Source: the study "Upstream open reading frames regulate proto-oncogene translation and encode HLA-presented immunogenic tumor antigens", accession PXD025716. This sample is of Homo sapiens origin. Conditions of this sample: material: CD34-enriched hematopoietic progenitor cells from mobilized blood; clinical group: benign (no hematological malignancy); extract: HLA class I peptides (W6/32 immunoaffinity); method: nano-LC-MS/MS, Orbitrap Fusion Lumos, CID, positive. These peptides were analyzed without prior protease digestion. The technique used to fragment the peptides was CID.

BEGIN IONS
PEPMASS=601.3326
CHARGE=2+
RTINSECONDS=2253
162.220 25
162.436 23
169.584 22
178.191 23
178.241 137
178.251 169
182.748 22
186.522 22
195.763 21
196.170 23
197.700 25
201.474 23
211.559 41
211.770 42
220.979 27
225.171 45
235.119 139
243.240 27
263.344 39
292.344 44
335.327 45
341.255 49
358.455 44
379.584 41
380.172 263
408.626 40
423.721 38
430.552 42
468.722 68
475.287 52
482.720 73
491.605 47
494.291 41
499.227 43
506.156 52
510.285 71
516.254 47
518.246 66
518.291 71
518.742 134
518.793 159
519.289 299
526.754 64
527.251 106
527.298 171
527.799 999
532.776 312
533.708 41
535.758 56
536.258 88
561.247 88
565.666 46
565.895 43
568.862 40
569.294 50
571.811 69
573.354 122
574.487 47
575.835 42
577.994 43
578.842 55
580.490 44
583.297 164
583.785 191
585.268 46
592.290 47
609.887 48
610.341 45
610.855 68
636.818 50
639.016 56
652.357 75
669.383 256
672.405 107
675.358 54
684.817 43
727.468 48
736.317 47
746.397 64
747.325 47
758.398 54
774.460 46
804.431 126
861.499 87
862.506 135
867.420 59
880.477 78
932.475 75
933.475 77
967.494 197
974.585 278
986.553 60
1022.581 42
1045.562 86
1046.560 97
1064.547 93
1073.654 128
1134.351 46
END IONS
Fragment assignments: 510.285 b4-NH3 | 516.254 y4-NH3 | 518.793 b9++ | 652.357 b6-NH3 | 669.383 b6 | 675.358 y6 | 746.397 y7 | 880.477 b8 | 932.475 y8 | 933.475 y8 M+1 | 1045.562 y9 | 1046.560 y9 M+1
Assignment: RIWAAAPNRF [90%]
Elemental formula: C56H84N18O12
From protein: Arf-GAP with Rho-GAP domain, ANK repeat and PH domain-containing protein 1 (ARAP1, Q96P48)
Residues: 540-549
Taxon: Homo sapiens
Measured neutral mass: 1200.651 Da
Order not fixed by the main ion series: P7-N8